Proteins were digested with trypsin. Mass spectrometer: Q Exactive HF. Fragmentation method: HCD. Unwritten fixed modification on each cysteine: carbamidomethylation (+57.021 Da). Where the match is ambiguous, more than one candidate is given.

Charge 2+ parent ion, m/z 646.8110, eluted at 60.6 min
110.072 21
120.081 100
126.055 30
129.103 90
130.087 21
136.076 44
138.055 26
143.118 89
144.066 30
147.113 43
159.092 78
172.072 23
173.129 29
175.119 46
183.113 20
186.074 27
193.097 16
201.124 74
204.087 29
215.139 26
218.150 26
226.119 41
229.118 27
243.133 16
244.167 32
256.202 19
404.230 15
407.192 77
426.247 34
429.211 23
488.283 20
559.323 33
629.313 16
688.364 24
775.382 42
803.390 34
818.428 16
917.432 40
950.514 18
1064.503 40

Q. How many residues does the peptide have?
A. Length: 11 residues.

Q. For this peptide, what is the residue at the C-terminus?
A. Arginine, written R.

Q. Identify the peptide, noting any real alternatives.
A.
* EVFNDEAALER	almost certain

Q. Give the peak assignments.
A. Imm-F at 120.081 | y1 at 175.119 | a2 at 201.124 | b2 at 229.118 | y4 at 488.283 | y5 at 559.323 | y6 at 688.364 | y7 at 803.390 | y8 at 917.432 | y9 at 1064.503

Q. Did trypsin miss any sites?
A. None.

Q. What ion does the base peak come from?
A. The peak at m/z 120.081 is assigned to Imm-F, which represents the immonium ion of phenylalanine.

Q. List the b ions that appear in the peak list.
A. b2.